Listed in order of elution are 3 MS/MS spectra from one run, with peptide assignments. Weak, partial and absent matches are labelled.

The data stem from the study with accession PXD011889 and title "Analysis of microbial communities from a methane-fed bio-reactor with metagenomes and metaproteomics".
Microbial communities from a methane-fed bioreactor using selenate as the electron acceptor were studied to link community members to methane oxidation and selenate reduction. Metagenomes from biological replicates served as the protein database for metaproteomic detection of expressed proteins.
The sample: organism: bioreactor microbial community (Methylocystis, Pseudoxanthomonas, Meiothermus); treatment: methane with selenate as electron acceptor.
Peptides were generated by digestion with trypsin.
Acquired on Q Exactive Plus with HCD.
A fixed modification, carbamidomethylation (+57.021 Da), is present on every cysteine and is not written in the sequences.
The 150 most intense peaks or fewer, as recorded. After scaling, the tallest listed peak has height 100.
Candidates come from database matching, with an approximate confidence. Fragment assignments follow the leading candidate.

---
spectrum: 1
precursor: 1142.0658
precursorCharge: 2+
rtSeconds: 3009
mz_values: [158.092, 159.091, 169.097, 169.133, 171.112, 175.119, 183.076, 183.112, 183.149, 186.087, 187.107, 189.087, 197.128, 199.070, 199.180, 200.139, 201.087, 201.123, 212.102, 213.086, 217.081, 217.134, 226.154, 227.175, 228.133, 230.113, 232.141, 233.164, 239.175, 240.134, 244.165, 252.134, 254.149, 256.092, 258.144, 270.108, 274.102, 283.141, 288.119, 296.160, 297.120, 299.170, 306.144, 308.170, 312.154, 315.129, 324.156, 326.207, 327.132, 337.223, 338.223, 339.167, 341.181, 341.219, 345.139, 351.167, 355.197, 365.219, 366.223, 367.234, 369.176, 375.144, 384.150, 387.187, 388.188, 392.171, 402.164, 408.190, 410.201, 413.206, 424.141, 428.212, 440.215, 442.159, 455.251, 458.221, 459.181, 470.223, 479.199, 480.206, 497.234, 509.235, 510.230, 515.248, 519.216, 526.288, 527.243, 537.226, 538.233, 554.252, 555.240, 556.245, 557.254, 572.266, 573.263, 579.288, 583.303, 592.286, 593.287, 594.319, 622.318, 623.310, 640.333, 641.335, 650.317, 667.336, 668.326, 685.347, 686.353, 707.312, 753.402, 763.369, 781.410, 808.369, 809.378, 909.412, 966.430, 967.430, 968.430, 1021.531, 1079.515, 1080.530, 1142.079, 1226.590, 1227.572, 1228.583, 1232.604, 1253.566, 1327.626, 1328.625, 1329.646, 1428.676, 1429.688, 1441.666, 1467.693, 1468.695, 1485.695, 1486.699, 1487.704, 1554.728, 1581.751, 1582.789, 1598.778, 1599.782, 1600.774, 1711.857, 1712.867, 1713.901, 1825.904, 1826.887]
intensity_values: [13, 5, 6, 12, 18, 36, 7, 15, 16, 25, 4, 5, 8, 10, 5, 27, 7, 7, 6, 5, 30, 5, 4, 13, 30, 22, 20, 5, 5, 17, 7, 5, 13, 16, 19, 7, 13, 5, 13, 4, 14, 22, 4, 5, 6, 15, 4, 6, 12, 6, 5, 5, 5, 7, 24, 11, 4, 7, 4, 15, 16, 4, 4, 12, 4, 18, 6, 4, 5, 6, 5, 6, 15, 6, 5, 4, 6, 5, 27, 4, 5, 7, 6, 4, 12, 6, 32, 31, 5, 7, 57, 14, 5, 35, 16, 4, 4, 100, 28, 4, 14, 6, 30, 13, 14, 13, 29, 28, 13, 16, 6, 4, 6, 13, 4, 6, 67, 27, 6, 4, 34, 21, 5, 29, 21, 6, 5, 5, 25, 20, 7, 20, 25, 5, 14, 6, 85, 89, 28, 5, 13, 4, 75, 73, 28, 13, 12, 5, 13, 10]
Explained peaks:
175.119	y1 +R
232.141	y2 +G
392.171	y3 +C
479.199	y4 +S
592.286	y5 +L
707.312	y6 +D
808.369	y7 +T
909.412	y8 +T
966.430	y9 +G
1079.515	y10 +L
1226.590	y11 +F
1441.666	y13 +TN
171.112	b2 +LG
258.144	b3 +S
387.187	b4 +E
458.221	b5 +A
572.266	b6 +N
685.347	b7 +L
158.092	y1-NH3
375.144	y3-NH3
240.134	b3-H2O
369.176	b4-H2O
440.215	b5-H2O
554.252	b6-H2O
555.240	b6-NH3
667.336	b7-H2O
668.326	b7-NH3
256.092	int(GSE-H2O)
270.108	int(SEA-H2O)
274.102	int(GSE)
288.119	int(SEA)
297.120	int(EAN-H2O)
299.170	int(ANL)
315.129	int(EAN)
345.139	int(GSEA)
402.164	int(SEAN)
428.212	int(EANL)
388.188	b4 iso1
480.206	y4 iso1
556.245	b6-NH3 iso1
593.287	y5 iso1
686.353	b7 iso1
809.378	y7 iso1
967.430	y9 iso1
968.430	y9 iso2
ID: LGSEANLVGTNFLGTTDLSCGR at M+1
Probability: 40%
Other contenders: LGSEANVLGTNFLGTTDLSCGR at M+1 (prob. 35%)

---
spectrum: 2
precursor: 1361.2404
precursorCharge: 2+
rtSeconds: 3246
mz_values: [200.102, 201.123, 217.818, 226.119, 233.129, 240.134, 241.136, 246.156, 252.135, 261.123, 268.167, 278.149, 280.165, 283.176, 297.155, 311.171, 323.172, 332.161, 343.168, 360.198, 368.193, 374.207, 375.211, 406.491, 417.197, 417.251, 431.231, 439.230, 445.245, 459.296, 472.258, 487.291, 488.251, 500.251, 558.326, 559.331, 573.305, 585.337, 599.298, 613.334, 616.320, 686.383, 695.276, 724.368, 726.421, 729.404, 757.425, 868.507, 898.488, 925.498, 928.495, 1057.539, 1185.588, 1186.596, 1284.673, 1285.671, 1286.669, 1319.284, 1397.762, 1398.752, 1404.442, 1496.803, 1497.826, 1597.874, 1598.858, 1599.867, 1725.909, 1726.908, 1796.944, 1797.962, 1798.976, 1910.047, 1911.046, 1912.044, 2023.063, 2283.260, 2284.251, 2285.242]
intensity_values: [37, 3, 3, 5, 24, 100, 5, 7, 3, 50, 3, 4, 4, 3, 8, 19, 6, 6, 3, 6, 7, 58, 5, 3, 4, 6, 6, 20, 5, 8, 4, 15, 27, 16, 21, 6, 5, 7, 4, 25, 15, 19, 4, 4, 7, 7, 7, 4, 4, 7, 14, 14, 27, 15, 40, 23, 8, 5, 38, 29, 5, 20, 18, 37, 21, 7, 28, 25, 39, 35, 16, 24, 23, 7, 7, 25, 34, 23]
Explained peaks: -
ID: unidentified

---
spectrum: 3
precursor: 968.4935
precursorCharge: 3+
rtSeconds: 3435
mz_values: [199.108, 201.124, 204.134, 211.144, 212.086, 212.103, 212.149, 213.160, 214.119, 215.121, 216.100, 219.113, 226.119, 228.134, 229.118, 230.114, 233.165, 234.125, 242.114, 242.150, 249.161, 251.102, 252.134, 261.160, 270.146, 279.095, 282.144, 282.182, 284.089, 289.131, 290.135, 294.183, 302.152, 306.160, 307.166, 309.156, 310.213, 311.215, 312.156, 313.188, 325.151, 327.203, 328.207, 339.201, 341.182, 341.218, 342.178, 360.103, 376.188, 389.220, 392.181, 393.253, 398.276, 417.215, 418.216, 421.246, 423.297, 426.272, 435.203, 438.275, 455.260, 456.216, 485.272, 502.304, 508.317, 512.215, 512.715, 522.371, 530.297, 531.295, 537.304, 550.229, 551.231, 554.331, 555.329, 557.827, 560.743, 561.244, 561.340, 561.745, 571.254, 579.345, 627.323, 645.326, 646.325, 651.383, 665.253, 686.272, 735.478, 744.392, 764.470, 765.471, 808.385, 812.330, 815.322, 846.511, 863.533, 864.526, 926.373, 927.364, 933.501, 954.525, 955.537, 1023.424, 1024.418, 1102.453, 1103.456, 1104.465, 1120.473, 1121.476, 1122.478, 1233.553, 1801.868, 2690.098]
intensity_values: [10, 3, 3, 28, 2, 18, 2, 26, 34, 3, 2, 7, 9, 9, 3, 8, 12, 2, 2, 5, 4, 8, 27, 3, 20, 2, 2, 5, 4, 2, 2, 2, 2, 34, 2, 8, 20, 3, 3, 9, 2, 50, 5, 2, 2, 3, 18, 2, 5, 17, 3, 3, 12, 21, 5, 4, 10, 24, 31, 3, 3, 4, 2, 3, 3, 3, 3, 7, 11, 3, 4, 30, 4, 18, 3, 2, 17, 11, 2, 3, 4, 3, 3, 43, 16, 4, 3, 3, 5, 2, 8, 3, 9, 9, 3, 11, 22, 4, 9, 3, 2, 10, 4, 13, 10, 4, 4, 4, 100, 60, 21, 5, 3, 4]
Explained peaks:
306.160	y2 +MR
435.203	y3 +E
213.160	b2 +LV
327.203	b3 +N
426.272	b4 +V
554.331	b5 +Q
651.383	b6 +P
764.470	b7 +L
863.533	b8 +V
289.131	y2-NH3
537.304	b5-NH3
846.511	b8-NH3
398.276	a4
310.213	int(PLV)
313.188	int(VNV)
339.201	int(QPL)
342.178	int(NVQ)
392.181	int(DYI)
438.275	int(VQPL)
307.166	y2 iso1
311.215	int(PLV) iso1
328.207	b3 iso1
555.329	b5 iso1
765.471	b7 iso1
ID: LVNVQPLVPVAFVDYIPPN(deam)FDEEMR at M+1
Probability: 85%
Other contenders: LVNVQPLVPVAFVDYIPPNFDEEMR at M+2 (prob. 5%)
Protein: Universal stress protein (LMG27198_36470, A0A9W6LTE5)